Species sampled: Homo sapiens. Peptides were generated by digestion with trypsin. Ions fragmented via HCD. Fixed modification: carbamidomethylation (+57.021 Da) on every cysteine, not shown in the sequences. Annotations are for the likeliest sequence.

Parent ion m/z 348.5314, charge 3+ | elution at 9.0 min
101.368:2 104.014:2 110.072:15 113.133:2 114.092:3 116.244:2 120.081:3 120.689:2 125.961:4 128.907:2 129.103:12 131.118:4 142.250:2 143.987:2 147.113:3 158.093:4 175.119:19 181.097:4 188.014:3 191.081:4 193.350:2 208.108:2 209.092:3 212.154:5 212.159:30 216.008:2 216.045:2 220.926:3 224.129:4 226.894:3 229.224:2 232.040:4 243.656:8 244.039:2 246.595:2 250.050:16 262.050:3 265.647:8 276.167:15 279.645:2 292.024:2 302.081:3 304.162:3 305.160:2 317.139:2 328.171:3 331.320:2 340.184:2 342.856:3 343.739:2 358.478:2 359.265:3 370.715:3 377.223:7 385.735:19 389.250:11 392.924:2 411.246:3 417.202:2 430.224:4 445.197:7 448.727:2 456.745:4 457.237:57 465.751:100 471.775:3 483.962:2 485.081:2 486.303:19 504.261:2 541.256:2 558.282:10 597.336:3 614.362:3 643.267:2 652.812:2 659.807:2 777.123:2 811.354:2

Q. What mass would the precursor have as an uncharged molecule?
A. The expression (m/z − 1.00728) × 3 evaluates to 1042.572 Da.

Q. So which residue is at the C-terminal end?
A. Arginine (R)

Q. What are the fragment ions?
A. {"y1-NH3": 158.093, "y1": 175.119, "y4²⁺": 243.656, "y2": 276.167, "b4²⁺": 279.645, "internal CR": 317.139, "b5²⁺": 328.171, "p-NH3³⁺": 342.856, "y6-NH3²⁺": 377.223, "y6²⁺": 385.735, "y3": 389.250, "b3": 430.224, "internal CRQ": 445.197, "y7-H2O²⁺": 456.745, "y7-NH3²⁺": 457.237, "y7²⁺": 465.751, "y4": 486.303, "b4-NH3": 541.256, "b4": 558.282, "y5-NH3": 597.336, "y5": 614.362}

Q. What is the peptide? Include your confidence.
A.
* LCRQPLTR, very high, 99%

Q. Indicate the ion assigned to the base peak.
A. m/z: 465.751 | Ion: y7²⁺ | Description: the last 7 residues (CRQPLTR), charge 2+